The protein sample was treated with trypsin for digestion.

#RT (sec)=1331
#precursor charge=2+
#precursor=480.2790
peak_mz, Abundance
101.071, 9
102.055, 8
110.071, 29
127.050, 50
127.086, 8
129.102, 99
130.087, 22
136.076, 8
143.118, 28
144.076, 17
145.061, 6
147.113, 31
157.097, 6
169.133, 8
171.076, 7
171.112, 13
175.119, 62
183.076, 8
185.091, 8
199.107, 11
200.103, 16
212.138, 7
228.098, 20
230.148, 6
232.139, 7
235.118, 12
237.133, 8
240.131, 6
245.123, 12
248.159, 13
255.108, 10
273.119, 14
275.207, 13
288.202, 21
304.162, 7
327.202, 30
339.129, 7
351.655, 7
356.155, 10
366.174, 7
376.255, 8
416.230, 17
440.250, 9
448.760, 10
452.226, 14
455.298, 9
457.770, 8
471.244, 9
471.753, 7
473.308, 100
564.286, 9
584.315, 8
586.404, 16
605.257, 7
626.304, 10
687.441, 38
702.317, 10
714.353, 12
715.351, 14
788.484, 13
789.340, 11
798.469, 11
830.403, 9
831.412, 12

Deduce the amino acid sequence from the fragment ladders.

Taking the precursor at m/z 480.2790 with its charge of 2+, we get a neutral mass of 958.543 Da.

From the C-terminus, the y series, with water plus one proton (19.018) as its origin:
y1 147.113: +128.095 = K
y2 275.207: +128.094 = K
y3 376.255: +101.048 = T
y4 473.308: +97.053 = P
y6 687.441: +214.133 = a gap that may be L/I + T (this step gives no order)
y7 788.484: +101.043 = T
From the final y ion to the whole peptide (MH+): 171.07 = N with the terminal +57.02

These steps get as far as [+57.0215]-NT(214.133 Da)PTKK, leaving the gaps open.

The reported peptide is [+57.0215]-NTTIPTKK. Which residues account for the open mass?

- TI: calculated 214.132, observed 214.133
Total: 958.545 Da calculated, 958.543 Da from the precursor.

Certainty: fairly high, 85%
Assigned peaks: 129.10 [y1-H2O], 130.09 [y1-NH3], 144.08 [a1], 147.11 [y1], 245.12 [a2], 255.11 [b2-H2O], 273.12 [b2], 275.21 [y2], 327.20 [int. PTK], 356.16 [b3-H2O], 376.26 [y3], 455.30 [y4-H2O], 473.31 [y4], 687.44 [y6], 788.48 [y7]